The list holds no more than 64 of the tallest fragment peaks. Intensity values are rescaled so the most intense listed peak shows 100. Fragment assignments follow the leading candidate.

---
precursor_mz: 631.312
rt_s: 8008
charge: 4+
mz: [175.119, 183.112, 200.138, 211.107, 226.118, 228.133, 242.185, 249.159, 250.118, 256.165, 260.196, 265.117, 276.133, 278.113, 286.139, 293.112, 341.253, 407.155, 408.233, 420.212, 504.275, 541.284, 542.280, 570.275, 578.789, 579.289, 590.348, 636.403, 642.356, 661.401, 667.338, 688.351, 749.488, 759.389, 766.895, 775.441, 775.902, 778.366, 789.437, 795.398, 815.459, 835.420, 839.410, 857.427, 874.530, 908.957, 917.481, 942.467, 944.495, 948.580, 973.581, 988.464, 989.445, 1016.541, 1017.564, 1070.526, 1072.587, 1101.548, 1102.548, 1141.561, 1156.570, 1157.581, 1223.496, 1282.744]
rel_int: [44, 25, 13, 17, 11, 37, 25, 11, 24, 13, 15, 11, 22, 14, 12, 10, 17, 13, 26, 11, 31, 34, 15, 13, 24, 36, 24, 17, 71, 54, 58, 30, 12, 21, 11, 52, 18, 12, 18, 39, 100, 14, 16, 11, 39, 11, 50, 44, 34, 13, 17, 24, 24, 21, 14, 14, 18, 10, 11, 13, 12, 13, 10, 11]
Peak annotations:
| m/z | ion |
|---|---|
| 260.196 | y2 +IK |
| 590.348 | y6 |
| 815.459 | y8 +PQ |
| 408.233 | y8^2+ |
| 944.495 | y9 +E |
| 1072.587 | y10 +K |
| 1282.744 | y12 +PI |
| 766.895 | y14^2+ +C(mmts)T |
| 835.420 | y15^2+ +H |
| 908.957 | y16^2+ +F |
| 228.133 | b2 +IN |
| 242.185 | y2-H2O |
| 341.253 | y3-H2O |
| 211.107 | b2-NH3 |
| 200.138 | a2 |
| 407.155 | int. NYE |
Best match: INYEWFHC(mmts)TPIKEPQSGSVIK
Confidence: 99%
Could also be: none
Modifications: methylthio (MMTS) blocking on C8
Theoretical neutral mass: 2521.2134 Da
Intensity explained: 26%
Backbone bonds with an ion: 10 of 20
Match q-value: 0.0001
Residues whose order the peaks leave open: I1-N2, Y3-W5, C8-T9, P10-I11, P14-Q15, S16-V19, I20-K21

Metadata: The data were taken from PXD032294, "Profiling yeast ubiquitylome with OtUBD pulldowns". The sample was prepared from Saccharomyces cerevisiae. Conditions of this sample: material: whole cell lysate, affinity pulldown eluate; medium: YPD; time: mid-exponential phase. Digested with trypsin. Analysis was carried out on Q Exactive.